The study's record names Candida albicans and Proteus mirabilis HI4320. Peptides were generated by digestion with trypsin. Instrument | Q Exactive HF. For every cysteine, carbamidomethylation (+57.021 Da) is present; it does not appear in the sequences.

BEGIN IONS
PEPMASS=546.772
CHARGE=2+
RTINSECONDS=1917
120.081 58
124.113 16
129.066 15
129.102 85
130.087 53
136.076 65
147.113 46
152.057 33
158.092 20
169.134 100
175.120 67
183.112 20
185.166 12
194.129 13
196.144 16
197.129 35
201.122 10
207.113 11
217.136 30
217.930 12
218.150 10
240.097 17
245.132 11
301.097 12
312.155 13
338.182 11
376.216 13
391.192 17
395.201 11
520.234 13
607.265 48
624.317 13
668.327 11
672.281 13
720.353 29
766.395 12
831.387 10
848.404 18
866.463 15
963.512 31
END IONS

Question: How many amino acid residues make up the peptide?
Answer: 9 residues.

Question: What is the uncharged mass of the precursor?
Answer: Neutral mass = 2 × (m/z − 1.00728) = 1091.529 Da.

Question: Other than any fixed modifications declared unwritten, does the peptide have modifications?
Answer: No modification to report.

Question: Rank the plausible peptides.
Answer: LMQISESER, 0.99

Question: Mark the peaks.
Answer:
m/z 175.120: y_1
m/z 391.192: y_3
m/z 520.234: y_4
m/z 607.265: y_5
m/z 720.353: y_6
m/z 848.404: y_7
m/z 245.132: b_2
m/z 158.092: y_1-NH3
m/z 831.387: y_7-NH3
m/z 217.136: a_2

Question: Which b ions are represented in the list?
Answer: b2.

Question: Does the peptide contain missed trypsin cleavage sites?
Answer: None were missed.

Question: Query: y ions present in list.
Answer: y1, y3, y4, y5, y6 and y7.